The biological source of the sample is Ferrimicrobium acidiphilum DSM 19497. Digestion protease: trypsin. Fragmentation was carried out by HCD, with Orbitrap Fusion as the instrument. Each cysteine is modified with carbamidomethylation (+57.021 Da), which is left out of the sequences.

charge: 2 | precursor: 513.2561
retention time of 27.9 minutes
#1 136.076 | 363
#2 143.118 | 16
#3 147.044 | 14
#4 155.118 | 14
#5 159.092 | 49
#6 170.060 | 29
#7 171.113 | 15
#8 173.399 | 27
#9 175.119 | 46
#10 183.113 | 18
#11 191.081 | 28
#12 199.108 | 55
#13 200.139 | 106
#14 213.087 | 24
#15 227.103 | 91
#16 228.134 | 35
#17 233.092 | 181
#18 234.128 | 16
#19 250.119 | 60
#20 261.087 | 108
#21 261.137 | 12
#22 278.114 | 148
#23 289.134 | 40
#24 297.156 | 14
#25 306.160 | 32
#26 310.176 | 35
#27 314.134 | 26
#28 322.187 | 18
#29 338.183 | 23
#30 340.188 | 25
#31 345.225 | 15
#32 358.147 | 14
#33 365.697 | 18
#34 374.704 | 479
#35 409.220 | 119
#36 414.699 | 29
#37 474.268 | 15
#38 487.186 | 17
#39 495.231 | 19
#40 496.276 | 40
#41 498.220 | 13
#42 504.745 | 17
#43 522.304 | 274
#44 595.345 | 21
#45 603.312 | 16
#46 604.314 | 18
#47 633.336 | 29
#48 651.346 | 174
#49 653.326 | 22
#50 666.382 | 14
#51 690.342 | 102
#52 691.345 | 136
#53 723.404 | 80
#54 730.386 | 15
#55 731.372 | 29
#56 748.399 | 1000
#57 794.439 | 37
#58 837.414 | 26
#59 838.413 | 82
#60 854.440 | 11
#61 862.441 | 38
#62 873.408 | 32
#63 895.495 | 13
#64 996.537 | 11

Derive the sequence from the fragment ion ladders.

With a charge of 2+, the precursor at m/z 513.2561 amounts to 1024.498 Da as a neutral molecule.

y ions in order from the C-terminus, measured from water plus a proton (19.018):
y1 175.119: +156.101 = R
y2 322.187: +147.068 = F
y3 409.220: +87.033 = S
y4 522.304: +113.084 = L/I
y5 651.346: +129.042 = E
y6 748.399: +97.053 = P
y7 862.441: +114.042 = N
From the final y ion to the full peptide (MH+): 163.06 = Y

The sequence assigned to this spectrum is YNPEISFR, and its computed mass is 1024.498 Da. The ladders do not distinguish L from I.

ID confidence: 99%
Labelled peaks: 136.08 = immonium Y; 175.12 = y1; 199.11 = internal PE-CO; 227.10 = internal PE; 250.12 = a2; 261.09 = b2-NH3; 278.11 = b2; 322.19 = y2; 340.19 = internal PEI; 365.70 = y6-H2O++; 374.70 = y6++; 409.22 = y3; 487.19 = b4-NH3; 504.75 = p-NH3++; 522.30 = y4; 633.34 = y5-H2O; 651.35 = y5; 730.39 = y6-H2O; 731.37 = y6-NH3; 748.40 = y6; 862.44 = y7
Another precursor seems to contribute: WFSEEAVR [z=2] - 345.23 = y3; 474.27 = y4; 603.31 = y5; 690.34 = y6; 837.41 = y7